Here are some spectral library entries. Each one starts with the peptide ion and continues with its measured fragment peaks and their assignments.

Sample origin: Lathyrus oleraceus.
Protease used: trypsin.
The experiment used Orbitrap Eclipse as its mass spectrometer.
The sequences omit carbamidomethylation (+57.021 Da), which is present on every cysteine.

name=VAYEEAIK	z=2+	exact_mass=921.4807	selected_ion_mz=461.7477
752.384[10000] <y6> / 143.117[7695] <a2> / 823.420[7275] <y7> /
136.075[5576] <immonium Y> / 493.194[4314] <int AYEE> / 129.102[3584] <y1-H2O> /
86.096[3286] <immonium L/I> / 397.796[3215] / 147.112[3059] <y1> /
120.080[3042] / 171.112[2969] <b2> / 589.320[2852] <y5> /
84.080[2484] <immonium K-NH3> / 293.113[1932] <int YE> / 130.086[1786] <y1-NH3> /
260.197[1708] <y2> / 331.234[1702] <y3> / 564.231[1683] /
422.157[1656] <int YEE> / 330.130[1241] <int EEA> / 207.112[1160] <int AY-CO> /
173.128[1099] / 84.044[1082] <immonium E-H2O> / 265.118[1008] <int YE-CO> /
175.118[894] / 145.097[626] / 578.284[599] /
571.308[589] <y5-H2O> / 307.801[576] / 173.092[569] <int EA-CO> /
101.070[545] / 592.276[531] / 312.119[524] <int EEA-H2O> /
363.189[521] / 376.695[519] <y6^2> / 605.315[515] /
528.279[504] / 174.055[499] / 237.123[487] /
442.267[471] <y4-H2O> / 102.054[464] <immonium E> / 201.087[462] <int EA> /
325.811[456] / 415.805[436] / 677.318[404] /
235.108[399] <int AY> / 364.152[384] <int AYE> / 606.275[382] /
110.071[380] / 165.102[372] / 536.234[368] /
258.145[360] / 291.805[360] / 155.081[344] /
157.133[333] / 201.123[326] / 561.255[313] /
465.198[307] / 259.090[291] <int EE> / 244.165[290] /
249.124[285] / 608.271[278] / 127.050[273] /
704.294[272]
END
Conf.: 0.99

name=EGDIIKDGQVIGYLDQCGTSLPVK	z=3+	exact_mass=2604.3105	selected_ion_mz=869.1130
343.235[10000] <y3> / 1104.538[9561] <y10> / 1055.535[5454] <b10> /
861.452[5322] <y8> / 136.075[4819] <immonium Y> / 528.276[4663] /
1437.704[4636] <y13> / 956.472[4492] <b9> / 1217.624[3875] <y11> /
701.422[3389] <y7> / 851.452[3369] / 989.512[3020] <y9> /
744.390[2942] / 972.487[2678] <y9-NH3> / 641.363[2500] /
1225.645[2477] <b12> / 456.319[2102] <y4> / 147.113[2048] <y1> /
543.354[1796] <y5> / 698.385[1783] / 369.177[1769] /
302.099[1691] <b3> / 129.102[1647] <y1-H2O> / 1168.619[1638] <b11> /
415.183[1635] <b4> / 193.097[1582] / 1037.526[1522] <b10-H2O> /
938.459[1411] <b9-H2O> / 169.134[1389] <int PV-CO> / 1380.684[1339] <y12> /
510.260[1256] <b5-H2O> / 130.086[1203] <y1-NH3> / 1388.705[1193] <b13> /
1207.633[1010] <b12-H2O> / 284.087[961] <b3-H2O> / 387.187[959] <a4> /
771.389[949] <b7> / 429.211[915] <int KDGQ> / 644.400[914] <y6> /
990.500[909] / 397.171[907] <b4-H2O> / 181.497[881] /
1027.548[759] <a10> / 1550.799[737] <y14> / 197.129[736] <int PV> /
828.408[735] <b8> / 120.081[726] / 249.162[713] /
1087.514[705] <y10-NH3> / 334.177[701] <int IGY> / 613.334[690] <b12^2> /
624.337[687] / 1112.564[677] / 372.699[673] /
511.257[643] / 400.182[642] <int DGQV> / 656.362[627] <b6> /
860.427[623] / 500.273[622] / 811.464[615] /
244.093[596] <int DQ> / 514.279[596] / 974.534[593] /
971.497[587] <y9-H2O>
END
Conf.: 0.99

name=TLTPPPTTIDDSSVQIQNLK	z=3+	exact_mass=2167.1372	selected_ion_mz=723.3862
187.144[10000] <a2> / 743.441[7871] <y6> / 927.486[7273] <y17^2 iso1> /
215.139[5684] <b2> / 615.383[5247] <y5> / 926.985[5198] <y17^2> /
878.457[4162] <y16^2> / 502.299[3806] <y4> / 993.450[3124] /
374.240[3064] <y3> / 726.417[2988] <y6-NH3> / 842.507[2978] <y7> /
316.187[2628] <b3> / 1246.626[2405] <y11> / 837.399[2387] /
929.537[2103] <y8> / 791.427[1737] <b8-H2O> / 1016.569[1725] <y9> /
485.274[1720] <y4-NH3> / 1131.598[1444] <y10> / 714.898[1443] /
147.113[1361] <y1> / 1177.618[1250] / 129.102[1234] <y1-H2O> /
1094.496[1164] / 1011.464[1134] / 918.477[1100] <y17-NH3^2> /
228.134[1096] <int VQ> / 809.437[1083] <b8> / 607.344[1050] <b6> /
356.194[1027] <int IQN> / 130.086[1019] <y1-NH3> / 740.348[1001] /
708.395[971] <b7> / 363.220[967] / 975.446[951] /
1092.510[931] / 690.378[928] <b7-H2O> / 136.076[859] /
1308.625[846] <b13-H2O> / 175.119[845] / 260.198[839] <y2> /
171.113[836] / 369.216[835] / 476.251[817] /
773.415[813] / 1062.597[805] / 510.288[803] <b5> /
484.286[794] <y4-H2O> / 1238.585[793] / 906.431[787] /
1110.532[760] / 1095.517[759] / 725.428[757] /
869.446[741] <y16-H2O^2> / 977.499[732] <y18^2> / 1076.501[723] /
494.262[718] <int PPPTT> / 120.081[698] / 296.161[698] <int TPP> /
949.502[691] / 393.215[685] <int TPPP> / 270.184[683] /
924.426[680]
END
Conf.: 0.99

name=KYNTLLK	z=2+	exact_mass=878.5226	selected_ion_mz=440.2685
84.080[10000] <immonium K-NH3> / 129.102[5854] <y1-H2O> / 751.436[3372] <y6> /
130.086[3169] <y1-NH3> / 147.112[3159] <y1> / 86.096[2229] <immonium L/I> /
431.756[1720] <parent-NH3^2> / 588.373[1531] <y5> / 260.197[1492] <y2> /
379.162[1069] <int YNT> / 361.151[823] <int YNT-H2O> / 620.342[811] <b5> /
136.075[784] <immonium Y> / 474.236[743] / 490.231[723] <b4-NH3> /
507.257[709] <b4> / 247.144[701] / 329.183[687] <int NTL> /
278.114[609] <int YN> / 733.422[585] <b6> / 602.332[562] <b5-H2O> /
216.098[533] <int NT> / 603.315[497] <b5-NH3> / 474.329[491] <y4> /
472.220[466] / 489.247[464] <b4-H2O> / 592.348[462] <a5> /
492.247[452] <int YNTL> / 311.172[424] <int NTL-H2O> / 373.282[415] <y3> /
585.305[373] / 197.165[370] / 705.425[362] /
242.186[356] <y2-H2O> / 575.320[346] / 389.183[333] <b3-NH3> /
442.267[327] <int NTLL> / 570.349[301] / 175.119[277] /
546.290[271] / 716.401[267] <b6-NH3> / 275.139[249] <b2-NH3> /
301.188[245] / 464.252[233] / 292.165[226] <b2> /
274.155[206] <b2-H2O> / 288.203[202] / 101.107[196] <a1> /
406.210[192] <b3> / 215.139[191] <int TL> / 559.292[182] /
557.311[176] / 587.321[174] / 244.166[170] /
187.144[164] <int TL-CO> / 447.224[161] / 715.416[157] <b6-H2O> /
253.640[151] / 264.170[147] <a2> / 85.064[145] /
141.102[141] / 645.359[137] / 377.256[134] /
605.329[134]
END
Conf.: 0.99